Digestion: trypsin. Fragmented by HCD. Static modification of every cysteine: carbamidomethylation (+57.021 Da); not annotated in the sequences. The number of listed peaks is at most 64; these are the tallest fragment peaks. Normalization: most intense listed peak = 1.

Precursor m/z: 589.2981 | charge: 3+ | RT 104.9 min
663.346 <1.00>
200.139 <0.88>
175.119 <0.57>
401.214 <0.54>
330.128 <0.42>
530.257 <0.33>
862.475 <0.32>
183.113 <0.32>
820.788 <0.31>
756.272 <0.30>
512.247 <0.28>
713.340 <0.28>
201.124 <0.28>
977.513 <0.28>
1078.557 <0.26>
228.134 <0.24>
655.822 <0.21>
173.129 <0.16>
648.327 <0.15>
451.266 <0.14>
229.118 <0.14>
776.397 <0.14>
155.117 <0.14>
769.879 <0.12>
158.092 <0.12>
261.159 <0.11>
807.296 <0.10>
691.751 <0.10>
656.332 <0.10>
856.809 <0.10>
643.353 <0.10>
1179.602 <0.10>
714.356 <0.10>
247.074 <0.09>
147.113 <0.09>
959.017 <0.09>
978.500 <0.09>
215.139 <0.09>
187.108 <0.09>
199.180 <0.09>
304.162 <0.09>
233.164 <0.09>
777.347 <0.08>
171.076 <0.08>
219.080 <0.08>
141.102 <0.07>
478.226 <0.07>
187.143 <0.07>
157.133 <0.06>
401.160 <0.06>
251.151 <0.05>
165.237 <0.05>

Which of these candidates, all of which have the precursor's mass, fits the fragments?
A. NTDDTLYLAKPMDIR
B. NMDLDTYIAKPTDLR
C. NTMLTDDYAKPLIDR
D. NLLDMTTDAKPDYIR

It's D: NLLDMTTDAKPDYIR. A count of matched b and y ions gives 1 for A, 1 for B, 1 for C and 11 for D.

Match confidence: 99%
Fragment ions:
175.119: y1
451.266: y3
663.346: y5
862.475: y7
977.513: y8
1078.557: y9
1179.602: y10
655.822: y11^2+
713.340: y12^2+
769.879: y13^2+
228.134: b2
158.092: y1-NH3
200.139: a2
201.124: internal LD-CO
219.080: internal DM-CO
229.118: internal LD
247.074: internal DM